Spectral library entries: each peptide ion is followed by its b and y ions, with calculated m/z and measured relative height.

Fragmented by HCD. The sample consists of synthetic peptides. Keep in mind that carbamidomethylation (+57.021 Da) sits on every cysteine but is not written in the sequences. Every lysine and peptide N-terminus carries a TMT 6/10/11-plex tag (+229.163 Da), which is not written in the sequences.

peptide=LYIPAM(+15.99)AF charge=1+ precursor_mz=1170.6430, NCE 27
343.2543 8 b(1)
384.1588 1 y(3)
506.3176 33 b(2)
552.2487 21 y(5)
619.4017 100 b(3)
665.3327 3 y(6)
716.4544 1 b(4)
787.4915 7 b(5)
828.3961 1 y(7)
934.5269 5 b(6)
1005.5640 5 b(7)

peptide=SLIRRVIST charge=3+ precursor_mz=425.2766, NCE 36
120.0655 59 y(1)
207.0975 23 y(2)
317.2022 41 b(1)
350.2394 18 b(4)++
428.2899 20 b(5)++
430.2863 100 b(2)
477.8241 27 b(6)++
479.3138 7 y(8)++
534.3661 7 b(7)++
543.3704 32 b(3)
575.3511 9 y(5)
577.8822 5 b(8)++
699.4715 7 b(4)

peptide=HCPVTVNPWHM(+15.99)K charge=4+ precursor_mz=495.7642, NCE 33
184.1182 5 b(1)++
264.1335 55 b(2)++
312.6599 17 b(3)++
315.1722 10 y(5)+++
330.6887 19 y(3)++
362.1941 21 b(4)++
367.2291 76 b(1)
376.2757 24 y(1)
412.7180 9 b(5)++
423.7283 7 y(4)++
462.2522 3 b(6)++
472.2547 59 y(5)++
485.2656 5 y(10)+++
519.2736 15 b(7)++
523.3112 24 y(2)
527.2598 100 b(2)
529.2762 34 y(6)++
538.6092 2 y(11)+++
567.8000 3 b(8)++
578.8104 11 y(7)++
629.3342 53 y(8)++
660.3701 25 y(3)
678.8684 8 y(9)++
723.3809 6 b(4)
727.3948 8 y(10)++
824.4286 2 b(5)
846.4493 2 y(4)
943.5021 8 y(5)
1037.5399 2 b(7)
1057.5450 3 y(6)

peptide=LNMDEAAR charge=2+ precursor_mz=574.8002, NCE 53
175.1190 100 y(1)
246.1561 8 y(2)
317.1932 23 y(3)
343.2543 22 b(1)
446.2358 18 y(4)
457.2972 33 b(2)
561.2627 1 y(5)
588.3377 7 b(3)
692.3032 1 y(6)
703.3646 24 b(4)
832.4072 3 b(5)

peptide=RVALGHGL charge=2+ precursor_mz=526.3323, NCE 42
132.1019 11 y(1)
189.1234 10 y(2)
326.1823 39 y(3)
335.2341 9 b(4)++
363.7448 49 b(5)++
383.2037 13 y(4)
386.2713 28 b(1)
432.2743 60 b(6)++
460.7850 46 b(7)++
485.3397 8 b(2)
496.2878 3 y(5)
556.3768 21 b(3)
567.3250 5 y(6)
669.4609 31 b(4)
726.4824 100 b(5)

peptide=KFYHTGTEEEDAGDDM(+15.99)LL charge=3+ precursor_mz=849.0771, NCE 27
132.1019 5 y(1)
245.1860 54 y(2)
392.2214 16 y(3)
449.2836 5 b(3)++
507.2483 5 y(4)
517.8130 27 b(4)++
568.3369 16 b(5)++
587.4281 8 b(1)
596.8476 8 b(6)++
647.3714 14 b(7)++
679.2967 5 y(6)
711.8927 41 b(8)++
734.4965 3 b(2)
750.3339 8 y(7)
776.4140 49 b(9)++
840.9353 54 b(10)++
897.5599 5 b(3)
898.4488 100 b(11)++
933.9673 51 b(12)++
962.4781 24 b(13)++
1019.9916 38 b(14)++
1034.6188 5 b(4)
1077.5050 76 b(15)++
1151.0227 32 b(16)++

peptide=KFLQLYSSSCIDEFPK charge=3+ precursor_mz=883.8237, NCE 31
376.2757 17 y(1)
424.2939 7 b(3)++
473.3285 100 y(2)
488.3232 33 b(4)++
544.8652 40 b(5)++
587.4281 3 b(1)
620.3969 27 y(3)
626.3969 37 b(6)++
669.9129 27 b(7)++
713.4290 13 b(8)++
749.4395 23 y(4)
756.9449 13 b(9)++
836.9603 23 b(10)++
847.5806 3 b(3)
864.4664 43 y(5)
893.5023 13 b(11)++
951.0158 33 b(12)++
975.6392 10 b(4)
977.5505 17 y(6)
1015.5371 33 b(13)++
1088.7233 10 b(5)
1089.0713 13 b(14)++
1137.5812 10 y(7)
1224.6132 10 y(8)
1251.7865 7 b(6)
1311.6453 7 y(9)
1338.8186 3 b(7)
1398.6772 10 y(10)
1561.7406 3 y(11)

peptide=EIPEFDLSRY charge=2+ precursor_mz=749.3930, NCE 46
182.0812 1 y(1)
338.1823 4 y(2)
359.2128 100 b(1)
425.2143 4 y(3)
472.2969 39 b(2)
538.2984 25 y(4)
569.3496 3 b(3)
653.3253 2 y(5)
698.3922 15 b(4)
800.3937 5 y(6)
845.4606 2 b(5)
929.4363 1 y(7)
960.4876 10 b(6)
1026.4891 5 y(8)
1139.5731 2 y(9)

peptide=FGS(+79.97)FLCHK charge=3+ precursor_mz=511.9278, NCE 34
257.1710 73 y(2)++
337.1863 56 y(3)++
376.2757 99 y(1)
377.2386 2 b(1)
393.7283 8 y(4)++
434.2601 6 b(2)
467.2625 5 y(5)++
513.3347 100 y(2)
673.3653 43 y(3)
786.4493 4 y(4)
861.4109 4 b(5)

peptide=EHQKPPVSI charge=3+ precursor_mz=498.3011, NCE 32
132.1019 2 y(1)
219.1339 6 y(2)
312.6688 4 b(3)++
359.2128 2 b(1)
415.2551 3 y(4)
491.2977 100 b(4)++
496.2717 6 b(2)
512.3079 25 y(5)
539.8241 6 b(5)++
624.3303 1 b(3)
637.8847 10 b(7)++
681.4007 4 b(8)++
869.5658 1 y(6)

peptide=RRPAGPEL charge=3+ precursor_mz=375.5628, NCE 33
132.1019 49 y(1)
271.6898 7 b(2)++
355.7348 8 b(4)++
358.1973 2 y(3)
384.2455 68 b(5)++
386.2713 2 b(1)
432.7719 25 b(6)++
497.2932 100 b(7)++
542.3724 2 b(2)

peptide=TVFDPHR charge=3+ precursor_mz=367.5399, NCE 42
156.5926 11 y(2)++
175.1190 100 y(1)
205.1190 17 y(3)++
312.1779 76 y(2)
331.2179 94 b(1)
409.2306 45 y(3)
430.2863 54 b(2)
577.3547 4 b(3)
692.3817 5 b(4)